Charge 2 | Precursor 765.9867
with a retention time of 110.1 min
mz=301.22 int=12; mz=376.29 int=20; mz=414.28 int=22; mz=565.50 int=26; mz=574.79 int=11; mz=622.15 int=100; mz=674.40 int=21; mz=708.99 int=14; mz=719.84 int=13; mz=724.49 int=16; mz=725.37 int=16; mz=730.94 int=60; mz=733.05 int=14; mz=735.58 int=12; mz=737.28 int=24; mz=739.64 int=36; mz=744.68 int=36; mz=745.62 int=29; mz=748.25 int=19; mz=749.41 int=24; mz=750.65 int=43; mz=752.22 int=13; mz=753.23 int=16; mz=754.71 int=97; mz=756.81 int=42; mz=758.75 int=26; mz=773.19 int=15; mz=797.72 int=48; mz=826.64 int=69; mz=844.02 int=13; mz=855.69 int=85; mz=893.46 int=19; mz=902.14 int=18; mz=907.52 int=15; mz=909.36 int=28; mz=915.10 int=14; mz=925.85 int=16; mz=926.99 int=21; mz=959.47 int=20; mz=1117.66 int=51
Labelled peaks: 376.29 [y1+] | 622.15 [y3+] | 737.28 [y4+] | 907.52 [y6+] | 1117.66 [y8+] | 301.22 [b1+] | 414.28 [b2+] | 909.36 [b7+] | 756.81 [precursor-H2O++]
Peptide matches:
  (+229.16)-ALPIGIDFVK(+229.16), 99%
PTMs: a TMT 6/10/11-plex tag on the N-terminus and a TMT 6/10/11-plex tag on K10 | Elemental formula: C68[13C]8H125N13[15N]2O17 | Precursor error: +0.1 ppm | Share of listed intensity explained: 26% | Bond coverage: 6 of 9 | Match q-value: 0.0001 | Source protein: WD repeat domain 17 (Wdr17, E9Q271) | Protein positions: 1111-1120 | Observed mass: 1529.959 Da | Order not shown by the fragments: P3-I4, G5-I6, F8-V9

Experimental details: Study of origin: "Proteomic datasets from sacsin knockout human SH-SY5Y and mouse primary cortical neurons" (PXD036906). The sample is from Mus musculus. Digested with trypsin. Tandem mass spectra were obtained by CID. Fragment tolerance: 0.5 m/z.